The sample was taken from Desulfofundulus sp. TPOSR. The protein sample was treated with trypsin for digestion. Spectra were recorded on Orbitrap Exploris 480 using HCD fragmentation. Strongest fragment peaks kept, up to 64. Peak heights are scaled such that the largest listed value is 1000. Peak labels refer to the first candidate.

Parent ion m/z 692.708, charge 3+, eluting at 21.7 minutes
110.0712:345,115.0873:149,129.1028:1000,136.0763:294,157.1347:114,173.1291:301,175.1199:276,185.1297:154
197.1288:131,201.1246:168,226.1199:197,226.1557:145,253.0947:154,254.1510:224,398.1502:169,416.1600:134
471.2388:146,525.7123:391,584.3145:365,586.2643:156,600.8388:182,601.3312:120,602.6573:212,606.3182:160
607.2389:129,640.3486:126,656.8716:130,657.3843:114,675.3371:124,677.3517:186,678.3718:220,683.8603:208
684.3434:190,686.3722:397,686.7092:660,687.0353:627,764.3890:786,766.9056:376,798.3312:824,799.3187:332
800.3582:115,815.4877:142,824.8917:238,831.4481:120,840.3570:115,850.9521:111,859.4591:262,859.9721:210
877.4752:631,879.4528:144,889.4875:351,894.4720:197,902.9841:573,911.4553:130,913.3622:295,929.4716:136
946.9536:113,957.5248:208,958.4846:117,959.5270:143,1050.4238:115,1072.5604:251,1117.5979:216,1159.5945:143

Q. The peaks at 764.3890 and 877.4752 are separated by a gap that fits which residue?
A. They sit 113.0862 apart, and that matches leucine or isoleucine (L/I) (residue mass 113.0841).

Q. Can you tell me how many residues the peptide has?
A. Peptide length = 19 residues.

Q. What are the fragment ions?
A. y1 = 175.1199; y4 = 606.3182; y5 = 677.3517; y6 = 764.3890; y7 = 877.4752; y13(2+) = 766.9056; y15(2+) = 859.4591; y16(2+) = 902.9841; y17(2+) = 959.5270; b7 = 601.3312; b13(2+) = 656.8716; y15-17(2+) = 850.9521; y16-17(2+) = 894.4720; b3-18 = 254.1510; b7-17 = 584.3145; precursor-18(3+) = 686.7092; precursor-17(3+) = 687.0353; H immonium = 110.0712

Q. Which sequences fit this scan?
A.
1. GTISGKGELNNKISAHFFR	99%